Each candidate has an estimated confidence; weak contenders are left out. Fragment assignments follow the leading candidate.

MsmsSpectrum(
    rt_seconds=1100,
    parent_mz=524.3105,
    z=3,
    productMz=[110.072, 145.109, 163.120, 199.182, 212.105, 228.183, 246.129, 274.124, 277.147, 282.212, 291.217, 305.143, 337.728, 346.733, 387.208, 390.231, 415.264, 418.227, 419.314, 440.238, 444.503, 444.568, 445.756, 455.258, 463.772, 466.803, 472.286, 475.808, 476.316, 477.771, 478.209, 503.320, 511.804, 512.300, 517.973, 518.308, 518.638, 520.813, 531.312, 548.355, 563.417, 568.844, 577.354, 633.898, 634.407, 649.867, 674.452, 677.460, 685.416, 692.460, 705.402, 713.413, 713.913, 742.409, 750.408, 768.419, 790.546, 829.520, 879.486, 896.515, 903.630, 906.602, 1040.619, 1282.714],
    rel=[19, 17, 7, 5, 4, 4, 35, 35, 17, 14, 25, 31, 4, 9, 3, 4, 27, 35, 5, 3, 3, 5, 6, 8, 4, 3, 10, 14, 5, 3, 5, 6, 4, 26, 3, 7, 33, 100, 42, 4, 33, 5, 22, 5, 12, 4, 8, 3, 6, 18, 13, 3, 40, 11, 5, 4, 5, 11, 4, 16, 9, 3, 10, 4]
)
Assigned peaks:
520.813,y6^2
531.312,b3
418.227,b2
563.417,y2
518.638,precursor-NH3^3
305.143,b1
415.264,y4^2
512.300,y6-NH3^2
291.217,y1
577.354,y7^2
110.072,imm H
692.460,y3
145.109,intact tag
277.147,a1
282.212,y2^2
829.520,y4
742.409,b5
1040.619,y6
472.286,y5^2
346.733,y3^2
674.452,y3-H2O
518.308,precursor-H2O^3
503.320,a3
750.408,internal PNHEK(itraq4)
633.898,y8^2
568.844,y7-NH3^2
478.209,internal PNHE
511.804,y6-H2O^2
337.728,y3-H2O^2
212.105,internal PN
390.231,a2
463.772,y5-NH3^2
440.238,b6^2
First choice: (itraq4)-C(cam)IIPNHEK(itraq4)K(itraq4)
Probability correct: 0.99
Not ruled out: n/a
Theoretical neutral mass: 1569.9027 Da
Share of listed intensity explained: 68%
Bonds covered: 8 of 8
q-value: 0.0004
Neutral mass: 1569.910 Da
Residues whose order the peaks leave open: none

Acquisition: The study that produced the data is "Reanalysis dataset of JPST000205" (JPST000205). The sample analysed here came from Homo sapiens. Experimental condition: strain: HCT116; material: cells; health: colorectal cancer; itraq mix: metastatic clone (116, 117) vs non-metastatic parent clone (114, 115). Digestion was done with trypsin. The instrument was LTQ Orbitrap Velos.